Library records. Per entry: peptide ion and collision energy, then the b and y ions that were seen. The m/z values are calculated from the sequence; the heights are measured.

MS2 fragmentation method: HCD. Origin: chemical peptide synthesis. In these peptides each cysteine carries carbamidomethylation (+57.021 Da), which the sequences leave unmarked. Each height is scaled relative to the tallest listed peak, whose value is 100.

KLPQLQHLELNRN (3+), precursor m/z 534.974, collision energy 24
242.186	16	b2
423.253	5	b7 2+
479.795	5	b8 2+
645.331	11	y5
681.368	100	y11 2+
737.910	16	y12 2+

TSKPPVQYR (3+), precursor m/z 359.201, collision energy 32
175.119	63	y1
189.087	4	b2
256.147	3	b5 2+
317.182	5	b3
331.685	30	y5 2+
338.182	27	y2
380.211	71	y6 2+
414.235	18	b4
466.241	73	y3
565.309	22	y4
662.362	100	y5
759.415	81	y6

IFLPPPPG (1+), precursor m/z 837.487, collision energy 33
173.092	10	y2
261.160	11	b2
270.145	62	y3
367.198	57	y4
374.244	2	b3
464.250	100	y5
471.297	2	b4
568.349	4	b5
577.334	2	y6

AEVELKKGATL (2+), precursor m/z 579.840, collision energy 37
132.102	8	y1
201.087	100	b2
233.150	18	y2
300.155	15	b3
365.745	8	y7 2+
429.198	11	b4
430.266	7	y8 2+
479.800	19	y9 2+
489.303	35	y5
514.293	2	b10 2+
544.322	4	y10 2+
617.398	34	y6
730.482	32	y7
855.493	3	b8
859.525	31	y8
926.531	4	b9
958.593	15	y9

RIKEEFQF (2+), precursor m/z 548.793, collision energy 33
166.086	36	y1
264.169	4	b4 2+
270.192	32	b2
294.145	18	y2
328.690	16	b5 2+
398.287	23	b3
402.224	49	b6 2+
441.213	3	y3
466.253	40	b7 2+
527.330	27	b4
656.373	100	b5
803.441	74	b6
827.393	2	y6
931.500	23	b7

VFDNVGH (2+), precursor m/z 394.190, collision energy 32
156.077	77	y1
213.098	100	y2
247.144	5	b2
312.167	19	y3
344.656	1	y6 2+
426.210	15	y4
476.214	2	b4
541.237	43	y5
688.305	26	y6

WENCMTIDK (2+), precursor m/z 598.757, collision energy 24
147.113	8	y1
262.140	18	y2
316.129	41	b2
375.224	6	y3
430.172	7	b3
441.196	2	y7 2+
476.271	11	y4
607.312	9	y5
767.343	13	y6
881.386	100	y7
1010.428	42	y8
1050.402	3	b8

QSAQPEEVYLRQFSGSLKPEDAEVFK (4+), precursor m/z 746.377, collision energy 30
147.113	13	y1
216.098	14	b2
287.135	36	b3
294.181	19	y2
393.250	6	y3
415.194	8	b4
467.729	21	y8 2+
531.777	6	y9 2+
593.329	11	y5
641.289	10	b6
705.369	6	y18 3+
708.356	6	y6
738.392	10	y19 3+
781.406	8	y20 3+
824.420	6	y21 3+
837.399	5	y7
856.771	100	y22 3+
899.457	3	y23 3+
923.136	5	y24 3+
934.452	68	y8
1057.549	3	y18 2+
1062.547	6	y9
1107.084	2	y19 2+
1138.071	5	b20 2+
1171.605	3	y20 2+
1284.653	5	y22 2+